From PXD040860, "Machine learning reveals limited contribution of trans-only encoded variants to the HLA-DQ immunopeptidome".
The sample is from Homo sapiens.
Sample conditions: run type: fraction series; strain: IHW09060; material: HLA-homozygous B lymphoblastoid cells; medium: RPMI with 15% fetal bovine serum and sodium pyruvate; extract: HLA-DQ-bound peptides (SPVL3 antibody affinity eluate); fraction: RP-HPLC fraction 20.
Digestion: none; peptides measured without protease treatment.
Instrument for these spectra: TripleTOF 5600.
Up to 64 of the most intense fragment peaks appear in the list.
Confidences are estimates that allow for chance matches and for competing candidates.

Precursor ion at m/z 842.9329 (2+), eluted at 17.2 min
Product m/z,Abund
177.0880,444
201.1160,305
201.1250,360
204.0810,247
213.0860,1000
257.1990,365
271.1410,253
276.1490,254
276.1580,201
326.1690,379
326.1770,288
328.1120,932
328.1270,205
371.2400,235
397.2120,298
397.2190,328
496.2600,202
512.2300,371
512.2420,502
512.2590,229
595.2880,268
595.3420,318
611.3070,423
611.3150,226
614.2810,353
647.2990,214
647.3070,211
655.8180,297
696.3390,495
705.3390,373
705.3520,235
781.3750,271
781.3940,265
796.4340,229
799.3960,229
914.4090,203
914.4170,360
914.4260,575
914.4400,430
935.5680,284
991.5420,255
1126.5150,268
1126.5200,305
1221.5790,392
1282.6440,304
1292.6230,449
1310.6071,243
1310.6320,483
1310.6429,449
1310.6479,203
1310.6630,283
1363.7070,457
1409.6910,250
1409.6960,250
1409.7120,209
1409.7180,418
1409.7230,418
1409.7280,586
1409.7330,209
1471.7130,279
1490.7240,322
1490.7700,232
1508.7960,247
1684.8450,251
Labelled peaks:
y2+	177.09
y3+	276.16
b5+	512.24
b8+	799.40
b9+	914.42
b11+	1126.52
b13+	1310.63
b13++	655.82
b14+	1409.69
b14++	705.35
b15+	1508.80
b6-H2O+	595.29
b8-H2O+	781.38
b12-H2O+	1221.58
b12-H2O++	611.31
b13-H2O+	1292.62
b13-NH3++	647.30
b14-H2O++	696.34
b15-H2O+	1490.77
a13+	1282.64
parent+	1684.85
internal PDL	326.17
internal DPD	328.11
internal PDLA	397.21
internal PDLAVV	595.34
internal PNTSVD	614.28
Peptide matches:
1) GKDPNTSVDPDLAVVTG 90%
Elemental formula: C71H117N19O28; Source protein: Heat shock 70 kDa protein 13 (HSPA13, P48723); Residues the ladder does not order: G1-N5, T6-V8, P10-D11, L12-A13, T16-G17